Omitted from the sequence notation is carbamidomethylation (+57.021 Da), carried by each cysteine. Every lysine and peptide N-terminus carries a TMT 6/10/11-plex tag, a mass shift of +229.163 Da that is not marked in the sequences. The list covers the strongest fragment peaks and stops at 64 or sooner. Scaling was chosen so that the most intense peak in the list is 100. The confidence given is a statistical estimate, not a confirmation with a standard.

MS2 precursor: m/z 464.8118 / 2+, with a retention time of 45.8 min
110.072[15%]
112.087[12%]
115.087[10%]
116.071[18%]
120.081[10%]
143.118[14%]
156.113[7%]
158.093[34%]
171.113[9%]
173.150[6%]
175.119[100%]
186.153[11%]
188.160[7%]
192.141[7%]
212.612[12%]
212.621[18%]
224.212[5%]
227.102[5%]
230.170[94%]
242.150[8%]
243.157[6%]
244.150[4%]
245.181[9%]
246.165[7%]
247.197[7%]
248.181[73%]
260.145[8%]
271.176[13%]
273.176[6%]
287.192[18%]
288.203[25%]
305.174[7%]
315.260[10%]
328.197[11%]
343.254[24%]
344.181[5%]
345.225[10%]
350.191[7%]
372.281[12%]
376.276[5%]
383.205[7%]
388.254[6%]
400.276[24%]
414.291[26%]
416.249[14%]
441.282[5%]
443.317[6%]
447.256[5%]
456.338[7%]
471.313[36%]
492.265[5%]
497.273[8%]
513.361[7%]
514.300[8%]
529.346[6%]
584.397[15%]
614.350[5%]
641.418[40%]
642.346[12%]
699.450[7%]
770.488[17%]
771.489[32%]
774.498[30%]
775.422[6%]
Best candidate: GIALGLR [99%]
Monoisotopic mass: 927.6068 Da
Error: +2.4 ppm
Share of listed intensity explained: 47%
Cleavages seen: 6 of 6
Precursor neutral mass: 927.609 Da
Marked peaks: 112.087 [immonium R-NH3], 158.093 [y1-NH3], 175.119 [y1], 230.170 [whole tag], 242.150 [int(ALG)], 271.176 [y2-NH3], 287.192 [b1], 288.203 [y2], 328.197 [y3-NH3], 345.225 [y3], 372.281 [a2], 400.276 [b2], 441.282 [y4-NH3], 443.317 [a3], 471.313 [b3], 529.346 [y5], 584.397 [b4], 641.418 [b5]

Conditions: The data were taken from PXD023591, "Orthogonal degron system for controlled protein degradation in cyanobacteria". This sample is of Synechococcus elongatus PCC 7942 = FACHB-805 origin. The sample: strain: PCC 7942; method: TMT labelling, nanoLC-MS/MS Q Exactive HF-X, HCD DDA; mixed conditions: uninduced, 2 h induced, 4 h induced degron system (3 replicates each). The proteins had been digested by trypsin.